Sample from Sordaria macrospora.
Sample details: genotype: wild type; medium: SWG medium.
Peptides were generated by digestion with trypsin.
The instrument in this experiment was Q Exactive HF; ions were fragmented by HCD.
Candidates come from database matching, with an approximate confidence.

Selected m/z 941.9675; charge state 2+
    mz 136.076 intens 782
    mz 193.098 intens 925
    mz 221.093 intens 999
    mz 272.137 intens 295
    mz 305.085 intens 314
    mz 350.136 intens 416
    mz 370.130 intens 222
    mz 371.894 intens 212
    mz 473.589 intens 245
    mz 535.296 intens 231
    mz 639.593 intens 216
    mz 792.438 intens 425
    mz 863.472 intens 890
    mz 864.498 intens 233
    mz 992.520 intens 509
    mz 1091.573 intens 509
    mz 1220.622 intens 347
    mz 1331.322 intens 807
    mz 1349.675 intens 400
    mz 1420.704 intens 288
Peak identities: 136.076 = Imm-Y, 193.098 = a2, 221.093 = b2, 272.137 = y2-NH3, 350.136 = b3, 535.296 = y4, 792.438 = y7, 863.472 = y8, 992.520 = y9, 1091.573 = y10, 1220.622 = y11, 1349.675 = y12, 1420.704 = y13
First choice: GYELAEEVEAGTVFVNR 99%
Molecular formula: C83H127N21O29 | Mass error: +5.1 ppm | Stretches of unproven order: G1-Y2, G11-V13, F14-R17